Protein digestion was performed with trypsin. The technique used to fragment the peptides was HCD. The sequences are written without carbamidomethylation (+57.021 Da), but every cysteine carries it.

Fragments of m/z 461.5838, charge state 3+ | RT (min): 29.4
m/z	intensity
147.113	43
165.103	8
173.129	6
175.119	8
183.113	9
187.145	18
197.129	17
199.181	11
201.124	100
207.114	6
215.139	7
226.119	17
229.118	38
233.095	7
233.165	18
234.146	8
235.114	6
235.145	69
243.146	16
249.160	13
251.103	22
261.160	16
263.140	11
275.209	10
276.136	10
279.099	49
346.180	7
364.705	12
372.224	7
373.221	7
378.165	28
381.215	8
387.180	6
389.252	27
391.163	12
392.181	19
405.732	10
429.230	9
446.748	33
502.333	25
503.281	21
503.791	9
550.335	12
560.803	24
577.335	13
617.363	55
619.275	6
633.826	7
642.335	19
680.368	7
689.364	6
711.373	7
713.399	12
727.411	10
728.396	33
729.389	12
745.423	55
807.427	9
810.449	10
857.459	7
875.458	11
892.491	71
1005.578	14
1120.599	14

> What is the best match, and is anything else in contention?
1) VYDLFQDINKK	almost certain

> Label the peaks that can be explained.
147.113: y1
275.209: y2
389.252: y3
502.333: y4
617.363: y5
745.423: y6
373.221: y6 2+
892.491: y7
446.748: y7 2+
1005.578: y8
1120.599: y9
560.803: y9 2+
642.335: y10 2+
263.140: b2
378.165: b3
372.224: y3-NH3
727.411: y6-H2O
728.396: y6-NH3
364.705: y6-NH3 2+
875.458: y7-NH3
633.826: y10-NH3 2+
235.145: a2
201.124: DL-CO internal
229.118: DL internal
233.165: LF-CO internal
243.146: NK internal
251.103: YD-CO internal
261.160: LF internal
276.136: FQ internal
279.099: YD internal
391.163: FQD internal
392.181: YDL internal